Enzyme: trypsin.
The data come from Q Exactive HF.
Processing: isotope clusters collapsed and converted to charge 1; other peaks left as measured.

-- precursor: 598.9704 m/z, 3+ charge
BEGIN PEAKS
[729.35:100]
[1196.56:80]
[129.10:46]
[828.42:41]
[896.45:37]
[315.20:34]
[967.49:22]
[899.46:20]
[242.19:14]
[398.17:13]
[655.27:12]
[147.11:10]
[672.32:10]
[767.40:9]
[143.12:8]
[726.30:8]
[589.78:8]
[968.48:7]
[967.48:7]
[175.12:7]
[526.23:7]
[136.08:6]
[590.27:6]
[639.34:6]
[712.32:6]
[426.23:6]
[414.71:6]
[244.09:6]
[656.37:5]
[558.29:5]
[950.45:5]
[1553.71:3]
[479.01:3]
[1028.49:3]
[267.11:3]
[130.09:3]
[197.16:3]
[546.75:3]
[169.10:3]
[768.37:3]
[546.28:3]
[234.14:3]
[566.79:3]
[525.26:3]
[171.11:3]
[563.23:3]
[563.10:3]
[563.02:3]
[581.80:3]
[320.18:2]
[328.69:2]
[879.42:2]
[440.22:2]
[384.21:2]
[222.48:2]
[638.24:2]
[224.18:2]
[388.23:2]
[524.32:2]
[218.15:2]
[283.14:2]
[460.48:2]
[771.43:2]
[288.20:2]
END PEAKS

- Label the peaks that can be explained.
  129.10 is y1-H2O, 130.09 is y1-NH3, 143.12 is int AV-CO, 147.11 is y1, 169.10 is int PA, 171.11 is int AV, 218.15 is y2, 224.18 is b2-H2O, 242.19 is b2, 244.09 is int DQ, 283.14 is int PAN, 315.20 is y3, 320.18 is b6++, 384.21 is b7++, 398.17 is int PAND, 414.71 is y8++, 426.23 is y4-H2O, 440.22 is b8-NH3++, 524.32 is b5, 525.26 is b10-NH3++, 526.23 is int PANDQ, 558.29 is y5, 639.34 is b6, 655.27 is int PANDQE, 672.32 is y6, 712.32 is y7-NH3, 729.35 is y7, 767.40 is b7, 828.42 is y8, 879.42 is b8-NH3, 896.45 is b8, 899.46 is y9, 950.45 is b9-NH3, 967.49 is b9, 1028.49 is y10, 1553.71 is y15

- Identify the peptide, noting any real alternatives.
  KLPANDQEAVGNNEPAK
Estimated confidence: firm

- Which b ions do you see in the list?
  b2, b5, b6, b7, b8 and b9.

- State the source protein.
  SAP domain-containing protein (C24_LOCUS20727, A0A5S9Y107), residues 380 to 396 (other genes whose proteins hold it: 3).